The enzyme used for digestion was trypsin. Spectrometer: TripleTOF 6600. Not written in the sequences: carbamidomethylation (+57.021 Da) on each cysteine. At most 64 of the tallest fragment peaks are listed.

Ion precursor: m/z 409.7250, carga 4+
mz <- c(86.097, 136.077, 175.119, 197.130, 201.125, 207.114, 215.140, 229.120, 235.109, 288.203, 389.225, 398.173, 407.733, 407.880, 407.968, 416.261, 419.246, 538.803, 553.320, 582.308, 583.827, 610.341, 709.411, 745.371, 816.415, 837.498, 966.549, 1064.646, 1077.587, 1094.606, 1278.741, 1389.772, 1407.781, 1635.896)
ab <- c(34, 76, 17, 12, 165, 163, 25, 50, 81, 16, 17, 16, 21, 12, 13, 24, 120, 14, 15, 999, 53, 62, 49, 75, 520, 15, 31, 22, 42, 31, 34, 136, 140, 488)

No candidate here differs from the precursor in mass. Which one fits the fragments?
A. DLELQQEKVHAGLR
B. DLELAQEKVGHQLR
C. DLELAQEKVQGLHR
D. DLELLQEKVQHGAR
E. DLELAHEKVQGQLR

B: DLELAQEKVGHQLR. Matching b and y ions: 8 for A, 13 for B, 10 for C, 5 for D and 9 for E.

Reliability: 0.99
What each peak is:
- 86.097: immonium L/I
- 175.119: y1
- 201.125: a2
- 229.120: b2
- 288.203: y2
- 389.225: y10 3+
- 416.261: y3
- 538.803: y9-H2O 2+
- 553.320: y4
- 610.341: y5
- 709.411: y6
- 837.498: y7
- 966.549: y8
- 1077.587: y9-NH3
- 1094.606: y9
- 1278.741: y11
- 1389.772: y12-H2O
- 1407.781: y12